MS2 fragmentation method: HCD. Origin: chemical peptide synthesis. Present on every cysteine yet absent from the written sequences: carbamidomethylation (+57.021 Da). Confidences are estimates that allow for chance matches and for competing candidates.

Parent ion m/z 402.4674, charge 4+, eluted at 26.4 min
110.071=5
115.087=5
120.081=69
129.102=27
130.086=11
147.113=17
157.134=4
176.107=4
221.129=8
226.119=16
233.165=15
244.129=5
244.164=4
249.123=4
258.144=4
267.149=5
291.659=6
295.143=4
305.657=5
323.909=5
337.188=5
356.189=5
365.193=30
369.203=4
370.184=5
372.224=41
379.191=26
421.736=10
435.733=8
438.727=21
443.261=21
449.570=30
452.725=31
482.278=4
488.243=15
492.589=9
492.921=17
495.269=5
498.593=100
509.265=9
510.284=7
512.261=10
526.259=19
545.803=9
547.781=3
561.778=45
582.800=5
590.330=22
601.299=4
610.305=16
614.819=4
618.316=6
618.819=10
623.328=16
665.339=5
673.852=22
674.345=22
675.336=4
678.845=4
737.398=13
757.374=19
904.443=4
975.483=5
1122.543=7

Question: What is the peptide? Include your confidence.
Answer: IFTQRSHFFAPQK
Probability correct: 99%
Alternatives: none

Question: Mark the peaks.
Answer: 147.113 y1; 372.224 y3; 443.261 y4; 590.330 y5; 737.398 y6; 369.203 y6++; 623.328 y10++; 673.852 y11++; 449.570 y11+++; 498.593 y12+++; 435.733 b7++; 509.265 b8++; 582.800 b9++; 618.316 b10++; 129.102 y1-H2O; 130.086 y1-NH3; 258.144 y2-NH3; 614.819 y10-NH3++; 665.339 y11-NH3++; 233.165 a2; 221.129 FT-CO internal; 226.119 PQ internal; 249.123 FT internal; 267.149 FF-CO internal; 295.143 FF internal; 110.071 imm. H; 120.081 imm. F

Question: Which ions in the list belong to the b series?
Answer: b7, b8, b9 and b10.

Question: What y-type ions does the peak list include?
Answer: y1, y3, y4, y5, y6, y10, y11 and y12.

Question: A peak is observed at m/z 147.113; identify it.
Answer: The peak at m/z 147.113 comes from y1, that is, the last residue (K), charge 1+.